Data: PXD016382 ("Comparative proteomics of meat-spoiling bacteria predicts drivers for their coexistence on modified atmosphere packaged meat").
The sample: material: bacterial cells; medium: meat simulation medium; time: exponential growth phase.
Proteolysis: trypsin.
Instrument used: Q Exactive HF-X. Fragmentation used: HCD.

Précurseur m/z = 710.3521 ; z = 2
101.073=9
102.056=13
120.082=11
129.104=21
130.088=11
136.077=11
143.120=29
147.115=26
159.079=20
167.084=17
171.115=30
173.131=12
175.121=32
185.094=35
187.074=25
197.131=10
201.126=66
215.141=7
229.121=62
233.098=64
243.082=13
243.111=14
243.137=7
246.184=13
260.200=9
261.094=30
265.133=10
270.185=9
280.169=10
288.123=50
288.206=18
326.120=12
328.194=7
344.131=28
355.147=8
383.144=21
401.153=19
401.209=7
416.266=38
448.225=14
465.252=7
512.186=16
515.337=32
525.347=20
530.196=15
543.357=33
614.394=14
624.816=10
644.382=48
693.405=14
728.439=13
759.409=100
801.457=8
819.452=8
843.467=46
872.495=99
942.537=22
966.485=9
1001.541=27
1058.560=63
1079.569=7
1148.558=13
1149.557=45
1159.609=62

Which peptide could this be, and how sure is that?
* EMTGELDEVQIR	99%

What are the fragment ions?
175.121	y1
288.206	y2
416.266	y3
515.337	y4
644.382	y5
759.409	y6
872.495	y7
1001.541	y8
1058.560	y9
1159.609	y10
261.094	b2
243.082	b2-H2O
344.131	b3-H2O
401.153	b4-H2O
530.196	b5-H2O
102.056	a1
233.098	a2
159.079	int. TG
187.074	int. GE
201.126	int. LD-CO
215.141	int. EL-CO
229.121	int. LD
243.137	int. EL
288.123	int. TGE
401.209	int. TGEL
101.073	Q immonium

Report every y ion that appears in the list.
y1, y2, y3, y4, y5, y6, y7, y8, y9 and y10.